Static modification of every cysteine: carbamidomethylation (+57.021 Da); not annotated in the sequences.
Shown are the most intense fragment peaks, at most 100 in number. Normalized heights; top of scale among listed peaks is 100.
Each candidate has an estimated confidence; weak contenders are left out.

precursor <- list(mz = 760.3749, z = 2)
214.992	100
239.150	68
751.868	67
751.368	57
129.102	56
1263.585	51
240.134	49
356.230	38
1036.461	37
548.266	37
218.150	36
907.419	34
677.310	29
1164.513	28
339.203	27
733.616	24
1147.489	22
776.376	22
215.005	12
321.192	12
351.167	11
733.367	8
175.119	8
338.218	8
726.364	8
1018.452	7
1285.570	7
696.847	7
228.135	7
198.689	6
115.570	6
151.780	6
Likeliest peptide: QKVQEMVESNEAK
Reliability: 99%
PTMs: none; Molecular formula: C62H106N18O24S; Precursor mass error: +0.3 ppm; Explained intensity: 78%; Cleavages seen: 8 of 12; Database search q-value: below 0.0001; Protein: GTPase-activating protein and VPS9 domain-containing protein 1 (GAPVD1, Q14C86); Protein positions: 245-257; Observed mass: 1518.735 Da; Residues the ladder does not order: Q1-K2, S9-E11, A12-K13
Peak identities:
  218.150 y2
  548.266 y5
  677.310 y6
  776.376 y7
  907.419 y8
  1036.461 y9
  1164.513 y10
  1263.585 y11
  356.230 b3
  129.102 y1-H2O
  1018.452 y9-H2O
  1147.489 y10-NH3
  239.150 b2-H2O
  240.134 b2-NH3
  338.218 b3-H2O
  339.203 b3-NH3
  726.364 b6-H2O
  1285.570 b11-NH3
  751.368 precursor-H2O^2+
  751.868 precursor-NH3^2+
  228.135 VQ internal

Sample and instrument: Recorded for this sample: material: SDS-PAGE gel band of immunoprecipitate; treatment: immunoprecipitation with monoclonal antibody; extract: antibody pull-down, in-gel digest. The digesting enzyme was trypsin. Fragmented by HCD.